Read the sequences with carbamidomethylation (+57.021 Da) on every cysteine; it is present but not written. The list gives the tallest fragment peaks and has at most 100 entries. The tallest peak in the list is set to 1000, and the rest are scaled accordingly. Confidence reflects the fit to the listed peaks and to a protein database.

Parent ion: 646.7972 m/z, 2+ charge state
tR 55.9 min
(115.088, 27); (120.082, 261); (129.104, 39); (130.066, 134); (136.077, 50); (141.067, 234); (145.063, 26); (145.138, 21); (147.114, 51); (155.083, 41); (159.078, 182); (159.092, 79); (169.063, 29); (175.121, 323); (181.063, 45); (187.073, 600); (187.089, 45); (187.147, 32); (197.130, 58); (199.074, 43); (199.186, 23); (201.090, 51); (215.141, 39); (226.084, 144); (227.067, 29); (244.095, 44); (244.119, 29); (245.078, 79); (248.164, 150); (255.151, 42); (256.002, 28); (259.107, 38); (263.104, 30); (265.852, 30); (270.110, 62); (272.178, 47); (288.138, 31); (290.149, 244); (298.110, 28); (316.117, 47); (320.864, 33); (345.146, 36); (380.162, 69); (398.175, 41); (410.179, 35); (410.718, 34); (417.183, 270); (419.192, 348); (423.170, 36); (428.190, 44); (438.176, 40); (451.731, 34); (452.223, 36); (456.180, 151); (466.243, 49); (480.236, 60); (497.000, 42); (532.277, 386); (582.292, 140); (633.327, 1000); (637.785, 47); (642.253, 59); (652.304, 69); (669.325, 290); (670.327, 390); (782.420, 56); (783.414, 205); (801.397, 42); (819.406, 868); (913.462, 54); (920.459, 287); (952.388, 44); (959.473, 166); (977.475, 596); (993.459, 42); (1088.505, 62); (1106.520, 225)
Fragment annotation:
175.12: y1
290.15: y2
419.19: y3
532.28: y4
633.33: y5
819.41: y6
920.46: y7
977.48: y8
1106.52: y9
187.07: b2
316.12: b3
801.40: y6-H2O
451.73: y7-H2O 2+
452.22: y7-NH3 2+
959.47: y8-H2O
480.24: y8-H2O 2+
1088.51: y9-H2O
169.06: b2-H2O
298.11: b3-H2O
456.18: b5-H2O
642.25: b6-H2O
159.08: a2
187.15: int. TL-CO
197.13: int. TL-H2O
215.14: int. TL
227.07: int. DE-H2O
245.08: int. DE
288.14: int. TW
159.09: Imm-W
Candidates:
1. ADEGTWTLEDR (very strong, 99%)
Mods: none
Chemical formula: C54H81N15O22
Monoisotopic mass: 1291.5681 Da
Precursor mass error: +9.1 ppm
Bonds covered: 9 of 10
Source protein: NudC domain-containing protein 2 (NUDCD2, Q8WVJ2)
Protein's organism: Homo sapiens
Measured neutral mass: 1291.580 Da

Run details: The sample was prepared from Homo sapiens. Tandem mass spectra were obtained by HCD.